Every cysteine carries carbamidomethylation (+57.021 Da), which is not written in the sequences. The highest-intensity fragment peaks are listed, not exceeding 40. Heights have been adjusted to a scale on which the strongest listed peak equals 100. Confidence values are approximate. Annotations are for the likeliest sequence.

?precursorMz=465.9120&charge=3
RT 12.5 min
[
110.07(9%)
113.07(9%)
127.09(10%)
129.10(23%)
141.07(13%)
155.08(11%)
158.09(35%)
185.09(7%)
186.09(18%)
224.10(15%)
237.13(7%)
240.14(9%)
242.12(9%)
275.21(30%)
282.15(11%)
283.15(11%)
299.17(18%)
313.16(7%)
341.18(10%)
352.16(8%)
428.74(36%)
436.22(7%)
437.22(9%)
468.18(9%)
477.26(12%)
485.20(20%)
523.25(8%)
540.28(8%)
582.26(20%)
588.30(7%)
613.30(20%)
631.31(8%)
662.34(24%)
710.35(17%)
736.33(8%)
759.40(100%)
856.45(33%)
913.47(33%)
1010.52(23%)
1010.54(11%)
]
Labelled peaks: 275.21 = y2 +KK | 477.26 = y4 +SD | 662.34 = y6 +GQ | 759.40 = y7 +P | 856.45 = y8 +P | 428.74 = y8^2+ | 913.47 = y9 +G | 1010.52 = y10 +P | 186.09 = b2 +NA | 299.17 = b3 +L | 540.28 = b6 +SPG | 129.10 = y1-H2O | 588.30 = y5-NH3 | 282.15 = b3-NH3 | 523.25 = b6-NH3 | 158.09 = a2 | 127.09 = int(PG-CO) | 155.08 = int(PG) | 185.09 = int(SP) | 613.30 = int(PGQSDK)
Top candidate: NALSPGPPGQSDKK (prob. 99%)
Theoretical neutral mass: 1394.7154 Da; Mass error: -0.9 ppm; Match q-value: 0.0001; Measured neutral mass: 1394.714 Da; Residues the ladder does not order: N1-A2, G9-Q10, S11-D12

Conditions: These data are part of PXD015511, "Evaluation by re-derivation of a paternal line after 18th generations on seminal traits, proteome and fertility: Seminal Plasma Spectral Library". The sample was obtained from Oryctolagus cuniculus. Recorded for this sample: strain: paternal line R; material: seminal plasma; extract: 1D SDS-PAGE gel slices, in-gel trypsin digest. The proteins underwent trypsin digestion. Instrument | TripleTOF 5600.